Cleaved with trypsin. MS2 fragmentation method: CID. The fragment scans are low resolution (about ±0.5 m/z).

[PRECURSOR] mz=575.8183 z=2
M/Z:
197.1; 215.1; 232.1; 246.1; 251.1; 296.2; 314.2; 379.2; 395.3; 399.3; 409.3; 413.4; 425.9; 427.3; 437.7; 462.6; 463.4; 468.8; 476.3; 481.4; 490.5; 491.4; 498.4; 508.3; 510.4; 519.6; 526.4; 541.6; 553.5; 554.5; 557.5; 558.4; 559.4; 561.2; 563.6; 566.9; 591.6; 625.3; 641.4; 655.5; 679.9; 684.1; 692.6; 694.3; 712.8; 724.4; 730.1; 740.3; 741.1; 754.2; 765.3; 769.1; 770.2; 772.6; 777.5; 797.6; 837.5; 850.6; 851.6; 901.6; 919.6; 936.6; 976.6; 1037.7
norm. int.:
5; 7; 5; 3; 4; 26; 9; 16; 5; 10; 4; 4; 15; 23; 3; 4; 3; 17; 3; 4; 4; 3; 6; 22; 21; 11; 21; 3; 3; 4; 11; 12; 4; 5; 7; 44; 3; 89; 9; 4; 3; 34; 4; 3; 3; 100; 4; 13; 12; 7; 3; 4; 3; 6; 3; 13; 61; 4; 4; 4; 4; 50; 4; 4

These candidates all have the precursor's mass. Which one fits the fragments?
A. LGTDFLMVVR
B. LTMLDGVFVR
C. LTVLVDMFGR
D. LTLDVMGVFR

The answer is C, LTVLVDMFGR.

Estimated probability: 0.99
Annotation:
m/z 232.1: y2
m/z 379.2: y3
m/z 510.4: y4
m/z 625.3: y5
m/z 724.4: y6
m/z 837.5: y7
m/z 936.6: y8
m/z 468.8: y8++
m/z 1037.7: y9
m/z 519.6: y9++
m/z 314.2: b3
m/z 427.3: b4
m/z 526.4: b5
m/z 641.4: b6
m/z 772.6: b7
m/z 976.6: b9
m/z 197.1: b2-H2O
m/z 296.2: b3-H2O
m/z 409.3: b4-H2O
m/z 508.3: b5-H2O
m/z 901.6: b8-H2O
m/z 399.3: a4
m/z 498.4: a5
m/z 566.9: parent-H2O++